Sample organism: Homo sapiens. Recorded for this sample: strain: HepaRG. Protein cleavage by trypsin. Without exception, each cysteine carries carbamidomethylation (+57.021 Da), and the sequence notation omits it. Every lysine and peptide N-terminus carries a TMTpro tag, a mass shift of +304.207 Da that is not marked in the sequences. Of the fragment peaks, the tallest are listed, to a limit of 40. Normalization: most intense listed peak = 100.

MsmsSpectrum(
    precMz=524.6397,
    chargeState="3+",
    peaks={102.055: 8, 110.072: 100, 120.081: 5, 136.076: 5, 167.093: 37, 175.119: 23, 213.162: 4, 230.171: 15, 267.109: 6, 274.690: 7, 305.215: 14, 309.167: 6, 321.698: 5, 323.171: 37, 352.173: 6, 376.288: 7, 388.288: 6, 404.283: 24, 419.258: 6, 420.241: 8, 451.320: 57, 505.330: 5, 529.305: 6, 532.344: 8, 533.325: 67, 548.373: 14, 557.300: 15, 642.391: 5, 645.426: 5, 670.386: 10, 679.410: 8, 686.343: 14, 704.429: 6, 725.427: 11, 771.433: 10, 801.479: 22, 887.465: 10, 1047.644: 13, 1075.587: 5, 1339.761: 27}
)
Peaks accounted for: {"102.055": "imm(E)", "110.072": "imm(H)", "274.690": "y2^2", "305.215": "whole tag", "323.171": "int GAPP", "420.241": "b1", "451.320": "y1", "529.305": "a2", "548.373": "y2", "557.300": "b2", "645.426": "y3", "686.343": "b3"}
Best hit: DHELGAPPK, confident
PTMs: only the fixed ones; Molecular formula: C58[13C]14H116N14[15N]4O20; Calculated monoisotopic mass: 1570.8964 Da; Precursor error: +0.5 ppm; Protein: Transcriptional adapter 3 (TADA3, O75528); Protein's organism: Homo sapiens; Observed mass: 1570.897 Da; Residues the ladder does not order: L4-A6